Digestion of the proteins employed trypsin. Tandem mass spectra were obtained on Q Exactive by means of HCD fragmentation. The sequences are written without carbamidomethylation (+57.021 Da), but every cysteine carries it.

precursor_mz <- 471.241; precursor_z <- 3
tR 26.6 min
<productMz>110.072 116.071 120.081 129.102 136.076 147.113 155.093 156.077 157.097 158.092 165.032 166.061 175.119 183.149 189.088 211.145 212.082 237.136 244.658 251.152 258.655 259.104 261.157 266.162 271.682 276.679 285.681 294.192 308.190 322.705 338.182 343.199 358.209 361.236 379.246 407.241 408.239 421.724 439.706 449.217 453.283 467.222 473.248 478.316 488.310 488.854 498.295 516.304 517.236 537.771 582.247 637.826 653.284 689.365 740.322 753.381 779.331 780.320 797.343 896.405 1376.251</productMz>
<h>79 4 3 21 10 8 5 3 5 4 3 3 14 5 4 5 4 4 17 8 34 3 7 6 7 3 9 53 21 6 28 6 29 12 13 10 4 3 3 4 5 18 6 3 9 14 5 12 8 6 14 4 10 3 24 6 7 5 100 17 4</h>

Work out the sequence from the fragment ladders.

Neutral mass 1410.701 Da (precursor m/z 471.241, 3+).

y ions: C-terminus first, starting mass water plus a proton (19.018):
y1 175.119: +156.101 = R
y2 338.182: +163.063 = Y
y3 467.222: +129.040 = E
y4 582.247: +115.025 = D
y5 653.284: +71.037 = A
y6 740.322: +87.038 = S
y7 797.343: +57.021 = G
y8 896.405: +99.062 = V
Delta (MH+ - last y): 515.30 = a gap (residues unknown)

Starting from a proton (1.007), the b series reads from the N-terminus:
b2 266.162: +265.155 = a gap consistent with H + K
b3 379.246: +113.084 = L/I
b4 516.304: +137.058 = H

The steps fix <265.155>LHVGSADEYR, where a mass stands for residues that they leave open. Each L may be isoleucine.

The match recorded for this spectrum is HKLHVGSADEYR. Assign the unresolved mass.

265.155: HK, 265.154 by calculation
Peptide mass: 1410.700 Da (calculated).

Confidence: very strong, 99%
Peak labels: 110.072 = imm(H), 129.102 = int(VG-CO), 136.076 = imm(Y), 157.097 = int(VG), 158.092 = y1-NH3, 175.119 = y1, 237.136 = int(HV), 251.152 = int(LH), 258.655 = b4++, 266.162 = b2, 308.190 = b5++, 338.182 = y2, 361.236 = b3-H2O, 379.246 = b3, 407.241 = int(LHVG), 439.706 = y8-H2O++, 449.217 = y3-H2O, 467.222 = y3, 473.248 = b9++, 478.316 = int(KLHV), 488.310 = a4, 498.295 = b4-H2O, 516.304 = b4, 517.236 = y9++, 537.771 = b10++, 582.247 = y4, 637.826 = y11++, 653.284 = y5, 740.322 = y6, 779.331 = y7-H2O, 780.320 = y7-NH3, 797.343 = y7, 896.405 = y8